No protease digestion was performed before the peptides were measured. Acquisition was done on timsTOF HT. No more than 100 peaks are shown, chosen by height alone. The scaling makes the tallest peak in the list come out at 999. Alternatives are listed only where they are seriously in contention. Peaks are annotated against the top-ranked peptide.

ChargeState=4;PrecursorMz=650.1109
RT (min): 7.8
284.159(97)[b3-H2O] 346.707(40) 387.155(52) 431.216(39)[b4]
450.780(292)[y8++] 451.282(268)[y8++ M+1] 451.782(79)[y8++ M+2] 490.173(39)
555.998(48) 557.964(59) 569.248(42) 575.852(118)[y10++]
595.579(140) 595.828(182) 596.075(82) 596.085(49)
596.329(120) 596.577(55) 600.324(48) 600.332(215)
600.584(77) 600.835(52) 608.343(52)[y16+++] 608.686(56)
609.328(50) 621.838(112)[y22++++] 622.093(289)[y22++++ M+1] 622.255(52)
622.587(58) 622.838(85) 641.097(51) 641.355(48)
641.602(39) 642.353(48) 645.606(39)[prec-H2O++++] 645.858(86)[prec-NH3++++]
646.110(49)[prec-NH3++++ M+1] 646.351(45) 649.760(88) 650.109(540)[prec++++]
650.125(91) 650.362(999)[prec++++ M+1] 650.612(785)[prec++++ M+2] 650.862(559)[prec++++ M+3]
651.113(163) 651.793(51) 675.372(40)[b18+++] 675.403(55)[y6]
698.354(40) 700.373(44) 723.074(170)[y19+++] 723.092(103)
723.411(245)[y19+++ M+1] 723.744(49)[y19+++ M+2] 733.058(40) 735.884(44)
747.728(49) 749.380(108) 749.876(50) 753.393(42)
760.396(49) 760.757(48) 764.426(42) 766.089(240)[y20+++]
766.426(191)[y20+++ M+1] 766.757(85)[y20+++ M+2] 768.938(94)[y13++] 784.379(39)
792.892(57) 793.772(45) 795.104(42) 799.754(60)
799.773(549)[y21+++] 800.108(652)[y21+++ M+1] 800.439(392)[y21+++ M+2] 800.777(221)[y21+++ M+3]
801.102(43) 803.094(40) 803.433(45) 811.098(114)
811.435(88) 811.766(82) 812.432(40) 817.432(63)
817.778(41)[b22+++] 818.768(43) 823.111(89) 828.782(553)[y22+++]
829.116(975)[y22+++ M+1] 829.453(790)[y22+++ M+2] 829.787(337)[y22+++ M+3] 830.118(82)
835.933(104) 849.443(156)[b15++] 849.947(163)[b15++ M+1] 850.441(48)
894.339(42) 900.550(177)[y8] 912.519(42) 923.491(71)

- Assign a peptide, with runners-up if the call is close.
  LSTESEKSAKEKELHPKTQSVLK
ID confidence: 0.99